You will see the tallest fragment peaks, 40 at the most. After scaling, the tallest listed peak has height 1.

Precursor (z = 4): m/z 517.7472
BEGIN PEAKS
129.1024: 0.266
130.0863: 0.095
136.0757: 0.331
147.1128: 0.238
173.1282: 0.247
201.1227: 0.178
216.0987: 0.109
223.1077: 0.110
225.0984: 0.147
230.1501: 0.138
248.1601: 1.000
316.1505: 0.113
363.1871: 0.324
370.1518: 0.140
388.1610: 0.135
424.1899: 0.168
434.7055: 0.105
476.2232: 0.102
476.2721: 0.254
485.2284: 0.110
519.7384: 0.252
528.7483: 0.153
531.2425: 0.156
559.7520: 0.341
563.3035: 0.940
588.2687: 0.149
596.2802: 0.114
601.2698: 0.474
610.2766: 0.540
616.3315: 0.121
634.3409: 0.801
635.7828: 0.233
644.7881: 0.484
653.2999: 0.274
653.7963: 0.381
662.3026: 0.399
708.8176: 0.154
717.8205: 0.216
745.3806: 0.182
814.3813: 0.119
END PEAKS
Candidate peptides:
1. YSHSQQRSSGTSQASLDTK | 99%
Monoisotopic mass: 2066.9617 Da
Share of listed intensity explained: 78%
Bond coverage: 11 of 18
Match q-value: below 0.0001
Stretches of unproven order: Y1-H3, S4-S9
Assignments:
- y1-H2O, 129.1024
- y1-NH3, 130.0863
- imm. Y, 136.0757
- y1, 147.1128
- int(SL-CO), 173.1282
- int(SL), 201.1227
- int(SQ), 216.0987
- a2, 223.1077
- int(SH), 225.0984
- y2-H2O, 230.1501
- y2, 248.1601
- int(SLD), 316.1505
- y3, 363.1871
- b3-H2O, 370.1518
- b3, 388.1610
- y4, 476.2721
- b9²⁺, 531.2425
- b10²⁺, 559.7520
- y5, 563.3035
- b11-H2O²⁺, 601.2698
- b11²⁺, 610.2766
- y6-H2O, 616.3315
- y6, 634.3409
- b12-H2O²⁺, 644.7881
- b12²⁺, 653.7963
- b13-H2O²⁺, 708.8176
- b13²⁺, 717.8205

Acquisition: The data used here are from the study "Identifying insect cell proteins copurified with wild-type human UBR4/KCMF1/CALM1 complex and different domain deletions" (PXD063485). In terms of species, the sample is from Trichoplusia ni. The sample was digested using trypsin. Note that the data were acquired on Orbitrap Exploris 480 with HCD fragmentation.